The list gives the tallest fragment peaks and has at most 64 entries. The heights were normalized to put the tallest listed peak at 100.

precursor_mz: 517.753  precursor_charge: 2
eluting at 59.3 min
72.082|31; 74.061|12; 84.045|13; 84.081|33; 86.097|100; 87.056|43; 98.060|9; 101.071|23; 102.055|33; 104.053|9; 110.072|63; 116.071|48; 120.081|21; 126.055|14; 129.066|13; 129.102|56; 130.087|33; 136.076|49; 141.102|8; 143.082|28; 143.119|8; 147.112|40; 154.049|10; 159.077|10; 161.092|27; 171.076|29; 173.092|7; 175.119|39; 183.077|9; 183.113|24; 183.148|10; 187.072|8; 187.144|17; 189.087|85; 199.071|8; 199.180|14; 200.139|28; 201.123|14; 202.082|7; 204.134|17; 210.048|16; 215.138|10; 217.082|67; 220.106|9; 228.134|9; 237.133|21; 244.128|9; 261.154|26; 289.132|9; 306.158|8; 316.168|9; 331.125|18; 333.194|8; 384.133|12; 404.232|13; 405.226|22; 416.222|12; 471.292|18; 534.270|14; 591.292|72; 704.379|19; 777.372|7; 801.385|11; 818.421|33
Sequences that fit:
#1 SENLGEVMR	99%
Chemical formula: C41H71N13O16S | Explained intensity: 42% | Cleavages seen: 7 of 8 | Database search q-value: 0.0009 | Species: Caenorhabditis elegans
Peak labels:
72.082|31 immonium V; 74.061|12 ?; 84.045|13 immonium E-H2O; 84.081|33 ?; 86.097|100 immonium L/I; 87.056|43 immonium N; 98.060|9 ?; 101.071|23 ?; 102.055|33 immonium E; 104.053|9 immonium M; 110.072|63 ?; 116.071|48 ?; 120.081|21 ?; 126.055|14 ?; 129.066|13 ?; 129.102|56 ?; 130.087|33 ?; 136.076|49 ?; 141.102|8 ?; 143.082|28 ?; 143.119|8 ?; 147.112|40 ?; 154.049|10 ?; 159.077|10 ?; 161.092|27 ?; 171.076|29 ?; 173.092|7 ?; 175.119|39 y1; 183.077|9 ?; 183.113|24 ?; 183.148|10 ?; 187.072|8 ?; 187.144|17 ?; 189.087|85 a2; 199.071|8 b2-H2O; 199.180|14 ?; 200.139|28 ?; 201.123|14 ?; 202.082|7 ?; 204.134|17 ?; 210.048|16 ?; 215.138|10 ?; 217.082|67 b2; 220.106|9 ?; 228.134|9 ?; 237.133|21 ?; 244.128|9 ?; 261.154|26 ?; 289.132|9 y2-NH3; 306.158|8 y2; 316.168|9 ?; 331.125|18 b3; 333.194|8 ?; 384.133|12 ?; 404.232|13 ?; 405.226|22 y3; 416.222|12 ?; 471.292|18 ?; 534.270|14 y4; 591.292|72 y5; 704.379|19 y6; 777.372|7 ?; 801.385|11 y7-NH3; 818.421|33 y7

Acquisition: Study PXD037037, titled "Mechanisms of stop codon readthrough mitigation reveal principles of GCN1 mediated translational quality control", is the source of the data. Species listed for the study: Caenorhabditis elegans and Homo sapiens. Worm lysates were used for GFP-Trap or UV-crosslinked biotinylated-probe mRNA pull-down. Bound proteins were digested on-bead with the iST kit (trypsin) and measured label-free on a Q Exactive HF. The peptides result from digestion with trypsin. Instrument: Q Exactive HF, HCD.